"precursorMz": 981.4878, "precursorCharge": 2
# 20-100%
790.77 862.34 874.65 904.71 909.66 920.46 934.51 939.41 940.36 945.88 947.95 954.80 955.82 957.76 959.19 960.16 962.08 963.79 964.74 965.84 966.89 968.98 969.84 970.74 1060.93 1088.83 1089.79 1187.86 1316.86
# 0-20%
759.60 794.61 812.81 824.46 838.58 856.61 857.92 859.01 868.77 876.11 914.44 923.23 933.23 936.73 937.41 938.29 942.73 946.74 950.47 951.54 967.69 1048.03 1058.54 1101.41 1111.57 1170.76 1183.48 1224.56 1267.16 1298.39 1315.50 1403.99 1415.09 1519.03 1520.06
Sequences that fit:
1) LGTTADSEVLANELNESAK	very likely, 90%
Elemental formula: C81H136N22O34
Taxon: Selaginella moellendorffii
Measured neutral mass: 1960.961 Da
Residues the ladder does not order: L1-A5, L10-A11, N12-K19
Peak annotations: 904.71: y8, 1088.83: y10 +LA, 1187.86: y11 +V, 1316.86: y12 +E, 1403.99: y13 +S, 1519.03: y14 +D, 874.65: b9, 1170.76: y11-NH3, 856.61: b9-H2O, 1089.79: y10 13C, 1520.06: y14 13C

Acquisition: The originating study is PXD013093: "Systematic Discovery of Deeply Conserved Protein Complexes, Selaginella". This sample is of Selaginella moellendorffii origin. Proteins were cut into peptides with trypsin. Data were collected on Orbitrap Fusion Lumos. Fragments were measured at unit resolution, so match them within 0.5 m/z.